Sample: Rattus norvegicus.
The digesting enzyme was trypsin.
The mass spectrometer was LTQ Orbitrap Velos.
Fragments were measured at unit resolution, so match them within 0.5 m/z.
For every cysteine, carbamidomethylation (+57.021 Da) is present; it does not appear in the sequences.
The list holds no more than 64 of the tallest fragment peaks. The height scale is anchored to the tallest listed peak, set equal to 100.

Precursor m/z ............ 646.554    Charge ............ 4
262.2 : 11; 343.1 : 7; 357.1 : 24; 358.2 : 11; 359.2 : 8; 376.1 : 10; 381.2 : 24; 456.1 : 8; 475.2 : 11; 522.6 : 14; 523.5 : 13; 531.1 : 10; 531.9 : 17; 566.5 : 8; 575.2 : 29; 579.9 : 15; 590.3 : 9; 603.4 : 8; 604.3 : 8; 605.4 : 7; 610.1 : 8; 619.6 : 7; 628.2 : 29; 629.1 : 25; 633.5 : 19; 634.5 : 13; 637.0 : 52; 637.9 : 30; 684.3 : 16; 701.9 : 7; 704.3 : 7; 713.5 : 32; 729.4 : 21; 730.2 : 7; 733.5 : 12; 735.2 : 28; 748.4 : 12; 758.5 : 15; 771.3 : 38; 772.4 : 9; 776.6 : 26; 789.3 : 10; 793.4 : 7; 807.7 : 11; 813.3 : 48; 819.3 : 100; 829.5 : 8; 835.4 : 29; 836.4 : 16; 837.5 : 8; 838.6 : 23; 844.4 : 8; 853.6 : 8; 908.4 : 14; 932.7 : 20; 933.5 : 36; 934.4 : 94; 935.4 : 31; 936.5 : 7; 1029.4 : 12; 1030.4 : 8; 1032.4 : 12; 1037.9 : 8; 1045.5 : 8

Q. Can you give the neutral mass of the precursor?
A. (m/z − 1.00728) × 4 = 2582.187 Da.

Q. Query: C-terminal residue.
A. Lysine, written K.

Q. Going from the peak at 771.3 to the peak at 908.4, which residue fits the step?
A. Measured gap 137.1 versus residue mass 137.1: a match to histidine (H).

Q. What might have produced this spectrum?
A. KQEMERNEIPFLCHSSTDYAK (99%)

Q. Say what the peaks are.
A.
819.3	y20 3+
771.3	y7
713.5	y12 2+
628.2	b5-H2O or b10 2+
735.2	b18 3+
776.6	y19 3+
381.2	y3
838.6	b13 2+
684.3	y6
579.9	b9 2+
758.5	b12 2+
908.4	y8
733.5	y18 3+
772.4	y7 M+1
829.5	b13-H2O 2+
1045.5	b8
701.9	b11 2+
704.3	y12-H2O 2+

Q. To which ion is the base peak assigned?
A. The ion observed at m/z 819.3 is y20 3+. It represents the last 20 residues (QEMERNEIPFLCHSSTDYAK), charge 3+.

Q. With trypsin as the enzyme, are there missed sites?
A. Yes, 2: after K1 and R6.